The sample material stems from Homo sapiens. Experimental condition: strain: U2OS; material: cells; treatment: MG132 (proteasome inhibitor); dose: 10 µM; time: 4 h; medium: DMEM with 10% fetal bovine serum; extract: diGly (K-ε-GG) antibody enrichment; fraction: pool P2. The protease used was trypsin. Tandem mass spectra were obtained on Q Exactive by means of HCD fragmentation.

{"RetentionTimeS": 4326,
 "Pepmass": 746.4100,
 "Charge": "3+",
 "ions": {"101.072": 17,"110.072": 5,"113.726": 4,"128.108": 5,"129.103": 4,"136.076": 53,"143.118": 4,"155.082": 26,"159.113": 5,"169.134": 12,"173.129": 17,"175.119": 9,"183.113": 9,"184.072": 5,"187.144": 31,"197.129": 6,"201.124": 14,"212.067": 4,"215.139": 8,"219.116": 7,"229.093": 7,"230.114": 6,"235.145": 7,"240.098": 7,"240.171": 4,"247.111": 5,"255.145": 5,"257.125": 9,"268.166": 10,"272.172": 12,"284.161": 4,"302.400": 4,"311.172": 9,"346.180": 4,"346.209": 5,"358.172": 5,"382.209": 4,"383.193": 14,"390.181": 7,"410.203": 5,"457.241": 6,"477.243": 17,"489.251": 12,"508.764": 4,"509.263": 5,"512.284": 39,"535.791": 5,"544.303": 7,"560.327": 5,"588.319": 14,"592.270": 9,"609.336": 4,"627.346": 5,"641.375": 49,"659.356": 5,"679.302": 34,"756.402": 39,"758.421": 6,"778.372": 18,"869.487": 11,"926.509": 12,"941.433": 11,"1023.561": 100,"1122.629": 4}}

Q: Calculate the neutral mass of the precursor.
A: Subtract 1.00728 from the m/z and multiply the result by 3: 2236.208 Da.

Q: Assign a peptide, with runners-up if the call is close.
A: VTQQGLK(+114.04)M(+15.99)VVPGLDGAQIPR
Confidence in the match: almost certain
Also possible: none

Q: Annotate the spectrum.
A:
* 1023.561 = y10
* 641.375 = y6
* 512.284 = y10++
* 756.402 = y7
* 155.082 = internal PG
* 101.072 = Imm-Q
* 173.129 = a2
* 201.124 = b2
* 383.193 = internal PGLD
* 588.319 = internal K(+114.04)M(+15.99)VV
* 926.509 = y9
* 169.134 = internal VP-CO
* 272.172 = y2
* 489.251 = internal K(+114.04)M(+15.99)V
* 869.487 = b7
* 268.166 = internal PGL
* 311.172 = b3-H2O
* 175.119 = y1
* 183.113 = b2-H2O
* 257.125 = internal QQ
* 390.181 = internal K(+114.04)M(+15.99)
* 219.116 = internal M(+15.99)V-CO
* 457.241 = b4
* 230.114 = internal TQ
* 197.129 = internal VP
* 627.346 = b6
* 509.263 = b8++ isotope
* 247.111 = internal M(+15.99)V
* 358.172 = internal TQQ
* 255.145 = y2-NH3
* 508.764 = b8++
* 346.180 = internal M(+15.99)VV
* 609.336 = b6-H2O
* 1122.629 = y11

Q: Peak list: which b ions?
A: b2, b4, b6, b7 and b8.